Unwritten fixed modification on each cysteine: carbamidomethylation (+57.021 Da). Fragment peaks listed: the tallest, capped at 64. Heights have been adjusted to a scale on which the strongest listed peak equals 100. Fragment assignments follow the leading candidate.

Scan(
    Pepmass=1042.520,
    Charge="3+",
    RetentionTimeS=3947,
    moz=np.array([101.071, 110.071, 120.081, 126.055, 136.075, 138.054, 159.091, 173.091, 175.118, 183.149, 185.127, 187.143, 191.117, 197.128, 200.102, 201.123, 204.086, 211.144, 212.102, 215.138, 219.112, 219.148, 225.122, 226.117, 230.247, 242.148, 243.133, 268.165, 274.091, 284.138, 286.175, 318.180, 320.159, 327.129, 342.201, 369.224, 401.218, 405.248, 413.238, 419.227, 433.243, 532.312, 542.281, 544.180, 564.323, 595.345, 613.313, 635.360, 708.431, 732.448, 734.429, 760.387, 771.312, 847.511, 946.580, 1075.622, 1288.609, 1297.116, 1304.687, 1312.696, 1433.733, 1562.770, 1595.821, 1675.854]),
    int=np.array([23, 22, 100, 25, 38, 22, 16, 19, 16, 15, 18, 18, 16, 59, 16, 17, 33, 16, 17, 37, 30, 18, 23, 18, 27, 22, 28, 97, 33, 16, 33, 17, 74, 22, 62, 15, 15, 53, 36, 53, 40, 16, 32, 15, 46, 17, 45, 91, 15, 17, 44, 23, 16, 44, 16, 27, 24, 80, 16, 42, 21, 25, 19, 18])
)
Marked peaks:
| m/z | ion |
|---|---|
| 564.323 | y5 |
| 635.360 | y6 |
| 318.180 | y6(2+) |
| 734.429 | y7 |
| 847.511 | y8 |
| 946.580 | y9 |
| 1075.622 | y10 |
| 1304.687 | y12 |
| 1433.733 | y13 |
| 1675.854 | y15 |
| 1297.116 | y23(2+) |
| 215.138 | b2 |
| 286.175 | b3 |
| 433.243 | b4 |
| 532.312 | b5 |
| 1562.770 | b14 |
| 1288.609 | y23-NH3(2+) |
| 197.128 | b2-H2O |
| 268.165 | b3-H2O |
| 187.143 | a2 |
| 405.248 | a4 |
| 173.091 | internal-TA |
| 191.117 | internal-AF-CO |
| 212.102 | internal-PN |
| 219.112 | internal-AF |
| 225.122 | internal-IE-H2O |
| 243.133 | internal-IE |
| 320.159 | internal-TAF |
| 327.129 | internal-PND |
| 342.201 | internal-EVL |
| 419.227 | internal-TAFV |
| 544.180 | internal-PNDGC |
| 120.081 | imm(F) |
Candidate: ITAFVPNDGCLNFIEENDEVLVAGFGRK with an M+1 precursor
Probability correct: 0.90
Runners-up: nothing close
Measured neutral mass: 3124.538 Da (M+1 peak)
Stretches of unproven order: I1-T2, P6-F13, N17-D18, G24-K28

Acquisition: The sample originates from Homo sapiens. Recorded for this sample: strain: HEK293; material: cells; extract: total proteome; method: SILAC labelling; fraction: 12. The proteins underwent trypsin digestion. Tandem mass spectra were obtained by HCD.